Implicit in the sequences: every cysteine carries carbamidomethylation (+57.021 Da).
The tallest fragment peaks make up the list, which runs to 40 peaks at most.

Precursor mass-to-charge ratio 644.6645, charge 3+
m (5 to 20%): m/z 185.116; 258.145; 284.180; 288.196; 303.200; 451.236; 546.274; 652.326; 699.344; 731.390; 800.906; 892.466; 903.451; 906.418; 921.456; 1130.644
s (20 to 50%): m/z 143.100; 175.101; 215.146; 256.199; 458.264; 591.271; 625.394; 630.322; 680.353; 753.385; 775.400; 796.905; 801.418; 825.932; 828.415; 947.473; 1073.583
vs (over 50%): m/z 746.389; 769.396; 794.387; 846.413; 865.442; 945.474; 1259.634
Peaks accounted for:
mz,ion
303.200,y2
630.322,y11(2+)
731.390,y6
753.385,y13(2+)
796.905,y14(2+)
846.413,y7
945.474,y8
1073.583,y9
1259.634,y11
Putative peptide: ELPSFVGEKVDEEGLK[Formyl]K (moderate, 80%) or ELPSFVGEKVDEEGLKK[Formyl] (very weak, 10%)
Precursor neutral mass: 1930.972 Da

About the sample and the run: Organism: Homo sapiens. Sample details: material: skin tissue, formalin-fixed paraffin-embedded, laser-capture microdissected; clinical group: cutaneous squamous cell carcinoma tumor. Cleavage enzyme: trypsin. The spectra were recorded on LTQ Orbitrap.